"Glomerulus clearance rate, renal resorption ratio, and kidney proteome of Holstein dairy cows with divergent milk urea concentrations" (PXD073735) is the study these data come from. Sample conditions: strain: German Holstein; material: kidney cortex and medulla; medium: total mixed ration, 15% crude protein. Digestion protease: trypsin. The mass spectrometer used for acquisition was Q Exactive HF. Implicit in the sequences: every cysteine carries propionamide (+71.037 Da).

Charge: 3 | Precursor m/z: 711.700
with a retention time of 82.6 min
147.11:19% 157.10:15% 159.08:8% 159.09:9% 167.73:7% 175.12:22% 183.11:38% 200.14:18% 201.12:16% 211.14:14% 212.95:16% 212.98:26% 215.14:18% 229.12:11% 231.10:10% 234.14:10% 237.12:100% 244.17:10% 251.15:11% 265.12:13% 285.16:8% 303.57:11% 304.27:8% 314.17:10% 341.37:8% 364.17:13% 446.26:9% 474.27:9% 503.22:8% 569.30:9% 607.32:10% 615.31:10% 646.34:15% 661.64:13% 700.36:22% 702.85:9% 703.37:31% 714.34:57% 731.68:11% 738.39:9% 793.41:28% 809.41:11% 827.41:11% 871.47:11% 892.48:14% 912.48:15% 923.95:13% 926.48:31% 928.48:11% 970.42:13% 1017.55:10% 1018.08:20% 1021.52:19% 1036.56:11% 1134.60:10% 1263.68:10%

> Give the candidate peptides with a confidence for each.
TYQDLIHQLEVFAEEGLK
Conf.: near certain, 99%

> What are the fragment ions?
147.11 y1+, 237.12 a2+, 265.12 b2+, 446.26 y4+, 646.34 y6+, 700.36 y12++, 793.41 y7+, 892.48 y8+, 926.48 y16-NH3++, 1021.52 y9+, 1134.60 y10+

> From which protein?
Alpha-catulin (CTNNAL1, A0AAA9S1B7), residues 619 to 636.

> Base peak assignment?
That peak, m/z 237.12, is a2+: the first 2 residues (TY), charge 1+, minus CO.